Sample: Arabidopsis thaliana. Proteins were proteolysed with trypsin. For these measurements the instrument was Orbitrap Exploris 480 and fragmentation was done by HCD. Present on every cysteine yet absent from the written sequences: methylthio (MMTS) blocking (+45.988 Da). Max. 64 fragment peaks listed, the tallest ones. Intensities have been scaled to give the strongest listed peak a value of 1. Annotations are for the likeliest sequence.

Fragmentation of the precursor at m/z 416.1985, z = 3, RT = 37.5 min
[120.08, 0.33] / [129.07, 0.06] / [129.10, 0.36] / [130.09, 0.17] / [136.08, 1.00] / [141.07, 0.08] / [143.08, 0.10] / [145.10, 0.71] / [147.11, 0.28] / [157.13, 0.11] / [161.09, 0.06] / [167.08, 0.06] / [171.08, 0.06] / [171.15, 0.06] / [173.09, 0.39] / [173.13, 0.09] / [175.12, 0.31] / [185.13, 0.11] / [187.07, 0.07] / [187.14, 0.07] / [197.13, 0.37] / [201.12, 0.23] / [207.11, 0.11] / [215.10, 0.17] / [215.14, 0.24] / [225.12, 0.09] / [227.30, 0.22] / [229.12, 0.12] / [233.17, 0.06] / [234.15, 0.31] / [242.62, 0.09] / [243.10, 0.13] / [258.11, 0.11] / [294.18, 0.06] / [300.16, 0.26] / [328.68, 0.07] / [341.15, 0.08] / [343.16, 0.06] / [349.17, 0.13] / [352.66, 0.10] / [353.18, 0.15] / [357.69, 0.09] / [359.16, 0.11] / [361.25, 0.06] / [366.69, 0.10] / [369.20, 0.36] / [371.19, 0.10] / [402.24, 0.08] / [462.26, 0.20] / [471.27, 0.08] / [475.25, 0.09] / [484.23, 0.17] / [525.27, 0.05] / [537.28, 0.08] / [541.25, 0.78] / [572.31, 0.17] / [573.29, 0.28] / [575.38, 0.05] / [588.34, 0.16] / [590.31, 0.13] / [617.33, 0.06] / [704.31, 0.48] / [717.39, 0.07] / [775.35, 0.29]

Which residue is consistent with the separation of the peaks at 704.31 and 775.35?
A residue mass of 71.04, that of alanine (A), matches the observed gap of 71.04.

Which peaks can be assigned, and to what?
y1 +R	175.12
y3 +GH	369.20
y4 +N(deam)	484.23
y4++	242.62
y5 +G	541.25
y6 +Y	704.31
y6++	352.66
y7 +A	775.35
b2 +TA	173.09
b4 +AD	359.16
b4-H2O	341.15
b6-H2O	525.27
a2	145.10
int(AA)	143.08
int(LA-CO)	157.13
int(LA)	185.13
int(AD)	187.07
int(DL-CO)	201.12
int(DL)	229.12
int(AAD)	258.11
int(ADL)	300.16
int(AADL)	371.19
imm. Y	136.08

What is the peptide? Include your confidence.
TAADLAYGN(deam)GHR
Confidence in the match: 99%